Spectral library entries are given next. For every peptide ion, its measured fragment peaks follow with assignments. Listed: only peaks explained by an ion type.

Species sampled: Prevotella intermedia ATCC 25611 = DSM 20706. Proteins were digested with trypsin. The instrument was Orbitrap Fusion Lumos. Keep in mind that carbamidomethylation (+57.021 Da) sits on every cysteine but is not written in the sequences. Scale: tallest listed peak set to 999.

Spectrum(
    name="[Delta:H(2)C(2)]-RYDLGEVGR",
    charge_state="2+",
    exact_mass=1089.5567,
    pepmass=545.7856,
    ions=[(86.097,507,"immonium L/I"),(102.055,101,"immonium E"),(112.087,142,"immonium R-NH3"),(136.077,415,"immonium Y"),(158.093,190,"y1-NH3"),(175.120,700,"y1"),(183.125,230,"b1"),(201.125,304,"int DL-CO"),(215.116,282,"y2-NH3"),(229.120,151,"int DL"),(314.184,159,"y3-NH3"),(331.212,429,"y3"),(444.190,142,"b3-NH3"),(454.732,112,"y8(2+)"),(461.218,850,"b3"),(517.276,536,"y5"),(536.782,175,"prec-H2O(2+)"),(537.278,624,"prec-NH3(2+)"),(574.303,108,"b4"),(630.363,999,"y6"),(732.375,121,"a6"),(745.391,477,"y7"),(760.369,761,"b6"),(859.441,188,"b7"),(888.463,129,"a8"),(908.455,752,"y8"),(916.460,284,"b8")]
)
Probability: 90%

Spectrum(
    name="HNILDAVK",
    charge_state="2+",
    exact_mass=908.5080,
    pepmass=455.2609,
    ions=[(84.080,211,"immonium K-NH3"),(86.096,415,"immonium L/I"),(110.071,999,"immonium H"),(129.102,405,"y1-H2O"),(130.086,381,"y1-NH3"),(147.113,533,"y1"),(252.109,278,"b2"),(317.219,97,"y3"),(365.193,107,"b3"),(478.277,67,"b4"),(545.329,110,"y5"),(593.303,202,"b5"),(636.346,64,"a6"),(658.413,117,"y6"),(664.342,278,"b6"),(772.456,178,"y7")]
)
Probability: 99%